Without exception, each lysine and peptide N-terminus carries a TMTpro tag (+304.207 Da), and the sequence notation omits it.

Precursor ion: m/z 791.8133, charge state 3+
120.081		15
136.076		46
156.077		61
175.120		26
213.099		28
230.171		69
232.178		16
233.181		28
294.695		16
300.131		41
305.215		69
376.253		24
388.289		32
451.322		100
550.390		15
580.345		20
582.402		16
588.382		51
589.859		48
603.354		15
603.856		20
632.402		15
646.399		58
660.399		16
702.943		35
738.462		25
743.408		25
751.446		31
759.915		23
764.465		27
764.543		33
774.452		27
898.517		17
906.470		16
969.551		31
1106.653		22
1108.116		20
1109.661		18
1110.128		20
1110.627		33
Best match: SKEPQLIAFYHK (prob. 0.99)
Precursor mass error: +6.0 ppm | Intensity explained: 44% | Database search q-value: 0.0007 | Protein: Sodium/hydrogen exchanger 1 (Slc9a1, Q61165) | Residues: 572-583 | Taxon: Mus musculus
Assignments:
- imm F, 120.081
- imm Y, 136.076
- y2++, 294.695
- intact tag, 305.215
- y1, 451.322
- y2, 588.382
- b5++, 589.859
- b6++, 646.399
- b7++, 702.943
- b8++, 738.462
- y3, 751.446
- y4, 898.517
- y5, 969.551

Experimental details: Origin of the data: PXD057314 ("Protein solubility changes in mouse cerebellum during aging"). The biological material was derived from Mus musculus. Proteolysis was carried out with trypsin. Tandem mass spectra were obtained on Orbitrap Exploris 480 by means of HCD fragmentation.